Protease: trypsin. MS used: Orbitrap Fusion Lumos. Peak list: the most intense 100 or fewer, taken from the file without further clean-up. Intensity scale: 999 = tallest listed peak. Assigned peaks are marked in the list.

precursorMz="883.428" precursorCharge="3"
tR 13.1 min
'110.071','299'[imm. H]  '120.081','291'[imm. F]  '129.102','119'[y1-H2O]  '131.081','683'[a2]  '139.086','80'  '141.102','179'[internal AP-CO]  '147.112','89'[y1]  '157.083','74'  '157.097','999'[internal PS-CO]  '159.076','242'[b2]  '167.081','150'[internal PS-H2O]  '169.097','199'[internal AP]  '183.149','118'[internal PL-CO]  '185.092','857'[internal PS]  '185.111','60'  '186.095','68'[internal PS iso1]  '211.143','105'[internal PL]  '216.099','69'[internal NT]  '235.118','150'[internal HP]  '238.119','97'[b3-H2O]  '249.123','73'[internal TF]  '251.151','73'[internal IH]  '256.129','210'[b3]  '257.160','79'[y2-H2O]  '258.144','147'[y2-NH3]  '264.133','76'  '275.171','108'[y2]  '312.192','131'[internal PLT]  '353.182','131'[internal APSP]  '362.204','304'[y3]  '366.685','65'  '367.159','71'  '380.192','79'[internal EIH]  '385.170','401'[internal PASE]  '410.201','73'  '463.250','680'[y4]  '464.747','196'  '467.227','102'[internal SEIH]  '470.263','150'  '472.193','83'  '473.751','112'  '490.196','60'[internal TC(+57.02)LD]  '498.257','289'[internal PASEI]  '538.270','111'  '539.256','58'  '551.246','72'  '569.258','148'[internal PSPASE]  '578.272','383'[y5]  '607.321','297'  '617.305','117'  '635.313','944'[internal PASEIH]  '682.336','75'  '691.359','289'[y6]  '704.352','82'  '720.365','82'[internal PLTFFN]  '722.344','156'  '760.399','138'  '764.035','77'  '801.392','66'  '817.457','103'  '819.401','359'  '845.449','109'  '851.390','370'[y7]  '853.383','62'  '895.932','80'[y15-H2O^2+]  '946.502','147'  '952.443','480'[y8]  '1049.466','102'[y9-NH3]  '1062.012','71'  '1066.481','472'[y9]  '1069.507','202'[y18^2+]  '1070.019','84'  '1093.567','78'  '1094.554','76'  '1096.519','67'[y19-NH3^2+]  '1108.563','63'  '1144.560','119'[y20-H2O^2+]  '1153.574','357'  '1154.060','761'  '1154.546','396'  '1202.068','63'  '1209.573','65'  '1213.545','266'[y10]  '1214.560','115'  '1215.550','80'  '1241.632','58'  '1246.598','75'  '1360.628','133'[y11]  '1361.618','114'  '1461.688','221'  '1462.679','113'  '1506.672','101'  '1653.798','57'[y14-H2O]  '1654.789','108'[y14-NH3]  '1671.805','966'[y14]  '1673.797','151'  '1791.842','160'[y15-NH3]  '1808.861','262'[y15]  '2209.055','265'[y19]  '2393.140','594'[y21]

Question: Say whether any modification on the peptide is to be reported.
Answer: Yes. What should be reported: carbamidomethylation on C18.

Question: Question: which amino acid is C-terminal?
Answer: Lysine (K).

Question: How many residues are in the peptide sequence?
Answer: The peptide has 24 residues.

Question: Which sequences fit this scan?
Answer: SAPSPASEIHPLTFFNTC(+57.02)LDTSQK (secure)

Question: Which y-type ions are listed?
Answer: y1, y2, y3, y4, y5, y6, y7, y8, y9, y10, y11, y14, y15, y18, y19 and y21.

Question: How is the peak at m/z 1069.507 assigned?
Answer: The ion at m/z 1069.507 is y18^2+, corresponding to the last 18 residues (SEIHPLTFFNTCLDTSQK), charge 2+.

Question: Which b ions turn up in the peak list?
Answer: b2 and b3.